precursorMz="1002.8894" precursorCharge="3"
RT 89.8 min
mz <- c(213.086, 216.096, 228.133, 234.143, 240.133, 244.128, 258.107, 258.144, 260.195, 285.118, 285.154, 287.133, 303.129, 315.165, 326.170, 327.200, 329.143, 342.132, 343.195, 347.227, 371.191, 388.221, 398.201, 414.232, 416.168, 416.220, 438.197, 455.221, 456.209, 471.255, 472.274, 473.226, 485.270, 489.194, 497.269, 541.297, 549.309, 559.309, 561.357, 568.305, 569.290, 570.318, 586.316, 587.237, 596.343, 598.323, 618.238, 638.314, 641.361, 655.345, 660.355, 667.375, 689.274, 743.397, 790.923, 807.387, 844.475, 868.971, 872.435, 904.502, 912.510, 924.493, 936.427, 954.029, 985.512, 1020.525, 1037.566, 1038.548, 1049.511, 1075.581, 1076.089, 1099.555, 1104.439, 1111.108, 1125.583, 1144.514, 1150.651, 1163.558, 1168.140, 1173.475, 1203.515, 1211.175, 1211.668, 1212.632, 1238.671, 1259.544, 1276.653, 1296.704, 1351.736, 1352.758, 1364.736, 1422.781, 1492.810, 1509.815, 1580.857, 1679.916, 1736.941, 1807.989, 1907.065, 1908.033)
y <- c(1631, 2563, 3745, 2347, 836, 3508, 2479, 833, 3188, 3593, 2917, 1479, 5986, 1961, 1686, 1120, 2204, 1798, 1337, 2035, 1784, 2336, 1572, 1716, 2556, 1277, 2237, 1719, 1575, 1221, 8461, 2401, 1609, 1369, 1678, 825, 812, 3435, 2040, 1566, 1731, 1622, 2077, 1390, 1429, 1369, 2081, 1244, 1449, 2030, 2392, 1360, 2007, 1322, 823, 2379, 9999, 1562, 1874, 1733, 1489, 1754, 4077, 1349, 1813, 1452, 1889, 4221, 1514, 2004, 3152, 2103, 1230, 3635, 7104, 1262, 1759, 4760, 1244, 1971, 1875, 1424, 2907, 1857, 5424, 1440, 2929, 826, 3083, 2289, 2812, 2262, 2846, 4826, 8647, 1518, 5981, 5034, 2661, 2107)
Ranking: {"STNIGISLASGVVAGVASAIISH[Carbamidomethyl]PADTLLSK": "fairly high"}
Modified residues: carbamidomethylation on H23
Calculated monoisotopic mass: 3005.6397 Da
Precursor error: +2.2 ppm
Explained intensity: 57%
Backbone bonds with an ion: 21 of 30
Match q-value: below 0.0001
Species: Phaeodactylum tricornutum
Assignments:
| m/z | ion |
|---|---|
| 216.096 | TN internal |
| 228.133 | NI internal |
| 234.143 | y2+ |
| 240.133 | GIS-H2O internal |
| 244.128 | SGV internal |
| 258.144 | GIS internal |
| 285.118 | b3-H2O+ |
| 285.154 | NIG internal |
| 303.129 | b3+ |
| 315.165 | ASGV internal |
| 327.200 | GVVA internal |
| 343.195 | SGVV internal |
| 347.227 | y3+ |
| 398.201 | b4-H2O+ |
| 414.232 | y8-NH3++ |
| 416.220 | b4+ |
| 455.221 | b5-H2O+ |
| 456.209 | b5-NH3+ |
| 473.226 | b5+ |
| 561.357 | y5+ |
| 568.305 | b6-H2O+ |
| 569.290 | b6-NH3+ |
| 586.316 | b6+ |
| 655.345 | b7-H2O+ |
| 667.375 | y12-H2O++ |
| 790.923 | y15++ |
| 844.475 | y8+ |
| 868.971 | y17++ |
| 904.502 | y18++ |
| 954.029 | y19++ |
| 1020.525 | y9-H2O+ |
| 1038.548 | y9+ |
| 1075.581 | y22++ |
| 1076.089 | y22++ M+1 |
| 1111.108 | y23++ |
| 1125.583 | y10+ |
| 1211.175 | y25++ |
| 1211.668 | y25++ M+1 |
| 1238.671 | y11+ |
| 1351.736 | y12+ |
| 1352.758 | y28++ |
| 1422.781 | y13+ |
| 1492.810 | y14-NH3+ |
| 1509.815 | y14+ |
| 1580.857 | y15+ |
| 1679.916 | y16+ |
| 1736.941 | y17+ |
| 1807.989 | y18+ |
| 1907.065 | y19+ |

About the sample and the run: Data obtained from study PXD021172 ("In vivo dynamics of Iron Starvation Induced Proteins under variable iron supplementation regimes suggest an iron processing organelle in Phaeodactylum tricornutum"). The sample analysed here came from Phaeodactylum tricornutum. Sample conditions: material: cells. Digest: trypsin. Run on Q Exactive Plus.